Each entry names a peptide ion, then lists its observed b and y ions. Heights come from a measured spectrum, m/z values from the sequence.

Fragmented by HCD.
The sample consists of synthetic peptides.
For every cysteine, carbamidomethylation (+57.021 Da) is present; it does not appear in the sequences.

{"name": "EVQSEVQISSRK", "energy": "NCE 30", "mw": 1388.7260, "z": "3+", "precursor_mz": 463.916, "data": [[147.113, 39, "y1"], [239.143, 10, "y4^2"], [359.714, 15, "y6^2"], [409.248, 19, "y7^2"], [444.209, 18, "b4"], [477.278, 63, "y4"], [517.285, 100, "y9^2"], [581.315, 34, "y10^2"], [590.362, 63, "y5"], [718.421, 40, "y6"]]}

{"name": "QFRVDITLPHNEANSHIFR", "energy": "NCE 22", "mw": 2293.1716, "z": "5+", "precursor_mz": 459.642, "data": [[286.669, 2, "y4^2"], [322.187, 4, "y2"], [323.669, 3, "b5^2"], [330.185, 3, "y5^2"], [387.206, 1, "y6^2"], [403.224, 3, "b10^3"], [408.867, 8, "y10^3"], [422.725, 6, "y7^2"], [432.235, 3, "b3"], [435.271, 8, "y3"], [441.218, 100, "y11^3"], [478.913, 22, "y12^3"], [487.246, 3, "y8^2"], [512.595, 63, "y13^3"], [544.268, 15, "y9^2"], [550.290, 16, "y14^3"], [572.330, 1, "y4"], [588.632, 8, "y15^3"], [612.797, 8, "y10^2"], [646.331, 3, "b5"], [659.362, 2, "y5"], [661.323, 30, "y11^2"], [717.865, 2, "y12^2"], [768.389, 3, "y13^2"], [773.405, 2, "y6"], [844.442, 3, "y7"], [882.445, 1, "y15^2"]]}

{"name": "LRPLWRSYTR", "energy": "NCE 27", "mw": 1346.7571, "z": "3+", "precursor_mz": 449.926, "data": [[175.119, 9, "y1"], [263.635, 1, "y4^2"], [270.192, 11, "b2"], [276.167, 3, "y2"], [333.708, 2, "b5^2"], [341.685, 1, "y5^2"], [367.245, 1, "b3"], [411.758, 9, "b6^2"], [434.725, 2, "y6^2"], [439.230, 4, "y3"], [455.275, 2, "b7^2"], [480.329, 10, "b4"], [491.267, 2, "y7^2"], [526.262, 17, "y4"], [536.806, 4, "b8^2"], [539.793, 100, "y8^2"], [587.330, 13, "b9^2"]]}

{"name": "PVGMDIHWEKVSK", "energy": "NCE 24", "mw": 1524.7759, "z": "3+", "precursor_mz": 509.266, "data": [[147.113, 2, "y1"], [197.128, 19, "b2"], [234.145, 5, "y2"], [254.150, 2, "b3"], [333.213, 1, "y3"], [375.684, 7, "b7^2"], [385.190, 1, "b4"], [388.719, 1, "y6^2"], [457.248, 6, "y7^2"], [461.308, 2, "y4"], [468.723, 2, "b8^2"], [500.217, 29, "b5"], [513.790, 50, "y8^2"], [533.245, 1, "b9^2"], [571.304, 3, "y9^2"], [590.351, 4, "y5"], [597.292, 2, "b10^2"], [613.301, 4, "b6"], [636.824, 2, "y10^2"], [646.826, 4, "b11^2"], [665.335, 100, "y11^2"], [690.342, 3, "b12^2"], [714.869, 34, "y12^2"], [750.360, 2, "b7"], [776.430, 13, "y6"], [913.489, 2, "y7"]]}

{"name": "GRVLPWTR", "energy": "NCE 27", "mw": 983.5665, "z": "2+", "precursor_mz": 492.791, "data": [[175.119, 99, "y1"], [214.130, 39, "b2"], [262.171, 7, "b5^2"], [276.167, 11, "y2"], [280.153, 8, "y4^2"], [313.198, 16, "b3"], [426.282, 47, "b4"], [523.335, 7, "b5"], [559.299, 100, "y4"], [672.383, 54, "y5"], [709.414, 46, "b6"], [771.451, 87, "y6"], [810.462, 52, "b7"]]}

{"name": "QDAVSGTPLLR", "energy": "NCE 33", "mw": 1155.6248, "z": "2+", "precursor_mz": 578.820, "data": [[175.119, 13, "y1"], [244.093, 21, "b2"], [288.203, 2, "y2"], [300.197, 1, "y5^2"], [315.130, 29, "b3"], [401.287, 1, "y3"], [414.198, 3, "b4"], [498.340, 19, "y4"], [599.388, 4, "y5"], [656.409, 29, "y6"], [743.441, 100, "y7"], [842.509, 22, "y8"], [913.547, 22, "y9"], [1028.573, 8, "y10"]]}

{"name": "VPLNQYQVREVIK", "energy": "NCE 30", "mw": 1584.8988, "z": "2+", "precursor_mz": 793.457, "data": [[147.113, 18, "y1"], [197.128, 18, "b2"], [260.197, 18, "y2"], [310.213, 6, "b3"], [359.265, 3, "y3"], [424.255, 7, "b4"], [488.308, 4, "y4"], [552.314, 7, "b5"], [581.833, 1, "y9^2"], [614.328, 29, "b10^2"], [638.854, 13, "y10^2"], [644.409, 12, "y5"], [663.862, 31, "b11^2"], [695.396, 5, "y11^2"], [715.377, 4, "b6"], [720.404, 15, "b12^2"], [743.477, 7, "y6"], [743.922, 100, "y12^2"], [843.436, 6, "b7"], [871.536, 11, "y7"], [942.504, 1, "b8"], [1034.599, 18, "y8"], [1098.605, 1, "b9"], [1162.658, 11, "y9"], [1227.648, 8, "b10"], [1276.701, 17, "y10"], [1326.716, 10, "b11"], [1389.785, 15, "y11"], [1439.801, 10, "b12"], [1486.838, 1, "y12"]]}